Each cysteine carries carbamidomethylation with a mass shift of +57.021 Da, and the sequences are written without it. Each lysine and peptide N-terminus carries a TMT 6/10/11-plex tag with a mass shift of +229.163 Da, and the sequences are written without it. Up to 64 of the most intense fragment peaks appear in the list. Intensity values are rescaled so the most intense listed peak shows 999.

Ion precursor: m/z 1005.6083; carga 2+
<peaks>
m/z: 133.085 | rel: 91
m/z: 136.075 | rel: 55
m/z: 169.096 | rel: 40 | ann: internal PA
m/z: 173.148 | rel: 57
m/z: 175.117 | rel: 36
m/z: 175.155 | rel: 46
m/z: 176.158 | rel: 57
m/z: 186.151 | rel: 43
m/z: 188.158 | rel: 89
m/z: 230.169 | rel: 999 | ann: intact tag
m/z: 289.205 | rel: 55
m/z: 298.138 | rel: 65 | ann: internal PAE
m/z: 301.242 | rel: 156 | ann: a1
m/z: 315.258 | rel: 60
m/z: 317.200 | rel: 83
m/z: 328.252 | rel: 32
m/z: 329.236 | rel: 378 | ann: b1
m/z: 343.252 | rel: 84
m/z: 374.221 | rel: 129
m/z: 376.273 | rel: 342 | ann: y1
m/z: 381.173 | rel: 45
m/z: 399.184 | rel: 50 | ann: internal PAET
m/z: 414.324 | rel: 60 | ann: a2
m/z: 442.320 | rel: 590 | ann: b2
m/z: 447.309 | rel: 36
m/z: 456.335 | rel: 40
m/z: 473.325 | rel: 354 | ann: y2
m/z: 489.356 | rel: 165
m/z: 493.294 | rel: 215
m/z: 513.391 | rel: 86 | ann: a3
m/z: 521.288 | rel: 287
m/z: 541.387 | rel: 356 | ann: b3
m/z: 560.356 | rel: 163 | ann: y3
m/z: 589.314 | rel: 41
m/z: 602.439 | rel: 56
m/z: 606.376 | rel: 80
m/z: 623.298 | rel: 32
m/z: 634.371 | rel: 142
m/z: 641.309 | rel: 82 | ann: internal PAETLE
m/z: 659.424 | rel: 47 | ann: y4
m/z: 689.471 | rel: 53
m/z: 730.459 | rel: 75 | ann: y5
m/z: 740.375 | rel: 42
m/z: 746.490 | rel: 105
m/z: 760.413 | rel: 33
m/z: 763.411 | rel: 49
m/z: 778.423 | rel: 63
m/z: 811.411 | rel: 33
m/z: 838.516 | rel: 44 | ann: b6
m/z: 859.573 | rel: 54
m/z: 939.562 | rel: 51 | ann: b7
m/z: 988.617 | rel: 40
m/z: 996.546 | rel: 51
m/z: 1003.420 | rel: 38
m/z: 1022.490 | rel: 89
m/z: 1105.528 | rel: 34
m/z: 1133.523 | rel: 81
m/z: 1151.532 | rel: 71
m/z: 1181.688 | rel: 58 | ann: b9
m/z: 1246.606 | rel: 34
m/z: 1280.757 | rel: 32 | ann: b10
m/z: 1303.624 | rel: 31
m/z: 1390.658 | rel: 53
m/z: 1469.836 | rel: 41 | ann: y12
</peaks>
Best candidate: VLVPAETLEVAVSPK (confident, 99%)
Modifications: only the fixed ones | Backbone bonds with an ion: 11 of 14 | Residues whose order the peaks leave open: P4-E6, L8-E9

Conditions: Digest: trypsin. Ions fragmented via HCD.